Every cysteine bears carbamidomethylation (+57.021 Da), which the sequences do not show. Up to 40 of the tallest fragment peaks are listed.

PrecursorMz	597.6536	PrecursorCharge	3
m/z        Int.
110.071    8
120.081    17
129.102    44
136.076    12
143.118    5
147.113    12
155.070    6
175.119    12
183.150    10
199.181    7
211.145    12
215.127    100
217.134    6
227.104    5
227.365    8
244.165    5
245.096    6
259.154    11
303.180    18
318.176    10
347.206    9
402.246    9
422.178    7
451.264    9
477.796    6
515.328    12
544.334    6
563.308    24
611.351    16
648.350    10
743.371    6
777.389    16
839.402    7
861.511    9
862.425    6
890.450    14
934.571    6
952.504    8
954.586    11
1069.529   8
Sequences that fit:
1) VKDRDEFPM[Oxidation]ILIGNK (good)
Modified residues: oxidation on M9; Theoretical neutral mass: 1789.9397 Da; Precursor mass error: -0.4 ppm; Bond coverage: 4 of 14; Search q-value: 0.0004; Protein: Ras-related protein R-Ras2 (RRAS2, P62070); Location: 114-128; Taxon: Homo sapiens; Precursor neutral mass: 1789.939 Da
Annotated peaks: 129.10 (y1-18), 120.08 (F immonium), 211.15 (b2-17), 147.11 (y1), 318.18 (y3), 451.26 (y8^2+), 743.37 (b6)

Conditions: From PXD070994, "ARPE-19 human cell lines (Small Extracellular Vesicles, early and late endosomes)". Species of origin: Homo sapiens. The sample: strain: ARPE-19; material: small extracellular vesicles. Protease for the digest: trypsin. For these measurements the instrument was Q Exactive HF.